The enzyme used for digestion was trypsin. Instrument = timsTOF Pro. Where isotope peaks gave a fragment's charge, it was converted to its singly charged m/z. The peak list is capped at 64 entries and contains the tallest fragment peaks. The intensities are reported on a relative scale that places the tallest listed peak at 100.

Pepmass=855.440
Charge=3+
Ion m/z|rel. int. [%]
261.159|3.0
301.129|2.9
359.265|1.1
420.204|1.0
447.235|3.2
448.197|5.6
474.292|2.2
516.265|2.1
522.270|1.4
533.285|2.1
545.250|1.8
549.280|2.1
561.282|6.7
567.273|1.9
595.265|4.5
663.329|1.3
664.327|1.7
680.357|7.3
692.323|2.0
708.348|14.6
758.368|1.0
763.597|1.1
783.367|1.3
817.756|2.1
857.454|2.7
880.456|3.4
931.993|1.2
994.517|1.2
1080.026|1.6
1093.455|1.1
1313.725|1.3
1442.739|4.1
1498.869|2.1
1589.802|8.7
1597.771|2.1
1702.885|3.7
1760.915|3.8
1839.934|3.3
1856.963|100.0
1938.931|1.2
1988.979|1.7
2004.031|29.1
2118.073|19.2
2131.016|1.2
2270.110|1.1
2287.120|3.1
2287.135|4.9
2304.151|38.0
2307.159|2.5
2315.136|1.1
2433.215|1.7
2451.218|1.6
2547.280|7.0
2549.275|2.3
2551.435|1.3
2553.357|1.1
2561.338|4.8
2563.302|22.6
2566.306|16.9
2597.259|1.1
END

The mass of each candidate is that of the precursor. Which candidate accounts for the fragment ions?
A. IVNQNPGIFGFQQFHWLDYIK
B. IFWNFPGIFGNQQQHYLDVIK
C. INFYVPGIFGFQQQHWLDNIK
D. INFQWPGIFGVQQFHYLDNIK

B

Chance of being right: 99%
Assigned peaks: 359.265 y3; 474.292 y4; 1442.739 y12; 1589.802 y13; 1702.885 y14; 880.456 y15++; 1856.963 y16; 2004.031 y17; 2118.073 y18; 2304.151 y19; 2451.218 y20; 261.159 b2; 447.235 b3; 561.282 b4; 708.348 b5; 1839.934 y16-NH3; 2287.135 y19-NH3; 2433.215 y20-H2O; 2287.120 b19-H2O; 533.285 a4; 680.357 a5; 301.129 internal WN; 448.197 internal FWN; 545.250 internal WNFP; 595.265 internal FWNF